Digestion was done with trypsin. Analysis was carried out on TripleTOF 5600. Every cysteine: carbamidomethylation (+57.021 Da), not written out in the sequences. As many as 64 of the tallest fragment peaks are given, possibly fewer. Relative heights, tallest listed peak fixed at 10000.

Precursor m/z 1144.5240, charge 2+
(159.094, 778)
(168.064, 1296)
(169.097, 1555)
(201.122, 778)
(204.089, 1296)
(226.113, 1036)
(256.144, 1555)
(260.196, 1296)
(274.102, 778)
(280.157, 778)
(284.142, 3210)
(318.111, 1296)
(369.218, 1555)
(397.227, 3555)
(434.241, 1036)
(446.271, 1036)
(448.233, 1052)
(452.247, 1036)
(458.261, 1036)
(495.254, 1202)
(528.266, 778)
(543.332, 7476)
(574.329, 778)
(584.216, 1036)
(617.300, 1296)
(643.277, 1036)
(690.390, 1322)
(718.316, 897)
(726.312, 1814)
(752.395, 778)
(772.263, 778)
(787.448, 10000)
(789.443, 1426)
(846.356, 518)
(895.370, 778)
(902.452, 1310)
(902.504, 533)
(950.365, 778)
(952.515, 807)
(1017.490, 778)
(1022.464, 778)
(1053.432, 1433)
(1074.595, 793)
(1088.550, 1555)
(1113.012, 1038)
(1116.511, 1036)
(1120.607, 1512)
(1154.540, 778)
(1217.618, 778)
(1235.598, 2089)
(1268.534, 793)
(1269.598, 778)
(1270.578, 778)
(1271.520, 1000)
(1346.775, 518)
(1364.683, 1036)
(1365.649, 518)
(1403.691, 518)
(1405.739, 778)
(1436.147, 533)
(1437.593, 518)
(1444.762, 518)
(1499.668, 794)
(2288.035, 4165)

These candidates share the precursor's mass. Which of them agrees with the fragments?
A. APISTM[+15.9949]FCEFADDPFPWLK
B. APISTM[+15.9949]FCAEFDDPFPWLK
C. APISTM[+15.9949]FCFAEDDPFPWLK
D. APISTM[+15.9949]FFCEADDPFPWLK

A; APISTM[+15.9949]FCEFADDPFPWLK. The counts of b and y ions that match are 13 for A, 10 for B, 10 for C and 11 for D.

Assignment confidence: secure, 99%
Peak labels: 159.094 -> Imm-W; 169.097 -> b2; 201.122 -> int(IS); 260.196 -> y2; 369.218 -> b4; 446.271 -> y3; 452.247 -> b5-H2O; 543.332 -> y4; 584.216 -> int(FCEF); 617.300 -> b6; 690.390 -> y5; 787.448 -> y6; 1017.490 -> y8; 1053.432 -> b9; 1088.550 -> y9; 1217.618 -> y10-H2O; 1235.598 -> y10; 1271.520 -> b11; 1437.593 -> b13-CH4SO; 2288.035 -> parent